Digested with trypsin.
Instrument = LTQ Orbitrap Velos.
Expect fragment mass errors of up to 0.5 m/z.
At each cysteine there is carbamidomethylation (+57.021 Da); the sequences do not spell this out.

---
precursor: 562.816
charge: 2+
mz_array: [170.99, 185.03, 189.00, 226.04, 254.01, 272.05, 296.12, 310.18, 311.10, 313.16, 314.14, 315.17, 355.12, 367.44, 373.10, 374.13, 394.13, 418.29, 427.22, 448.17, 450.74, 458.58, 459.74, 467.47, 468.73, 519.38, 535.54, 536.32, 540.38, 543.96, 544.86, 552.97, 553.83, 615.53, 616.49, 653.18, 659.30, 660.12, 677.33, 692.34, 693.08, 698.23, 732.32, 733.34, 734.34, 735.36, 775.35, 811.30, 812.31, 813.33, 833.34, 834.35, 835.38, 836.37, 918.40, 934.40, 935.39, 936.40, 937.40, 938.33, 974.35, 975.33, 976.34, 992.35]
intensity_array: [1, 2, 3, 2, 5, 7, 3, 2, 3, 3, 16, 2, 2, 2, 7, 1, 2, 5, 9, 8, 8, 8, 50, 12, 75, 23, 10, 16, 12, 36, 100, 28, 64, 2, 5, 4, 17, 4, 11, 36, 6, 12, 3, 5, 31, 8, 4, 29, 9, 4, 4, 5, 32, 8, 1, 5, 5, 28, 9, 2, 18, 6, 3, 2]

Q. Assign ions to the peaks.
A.
y8++ 468.73
precursor-H2O++ 553.83
y8-H2O++ 459.74
y7 835.38
y6 734.34
b8 811.30
y8 936.40
y9++ 519.38
b9 974.35
y5-H2O 659.30
y2 314.14
y4 540.38
b7 698.23
y5 677.33
y3 427.22
b8 iso1 812.31
y8 iso1 937.40
y7 iso1 836.37
b5 448.17
y6 iso1 735.36
b4-H2O 373.10
b3-H2O 272.05
b9 iso1 975.33
y7++ 418.29
y5-H2O iso1 660.12
b2 189.00
y2-H2O 296.12
b4-H2O iso1 374.13
y8-H2O 918.40
b2-H2O 170.99

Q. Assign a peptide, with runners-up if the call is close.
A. STTTGHLIYK[+4.0251] (confident, 99%)

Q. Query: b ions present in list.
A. b2, b5, b7, b8 and b9.

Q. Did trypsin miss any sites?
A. None were missed.

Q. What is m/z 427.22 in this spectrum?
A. m/z 427.22 represents y3, namely the last 3 residues (IYK), charge 1+.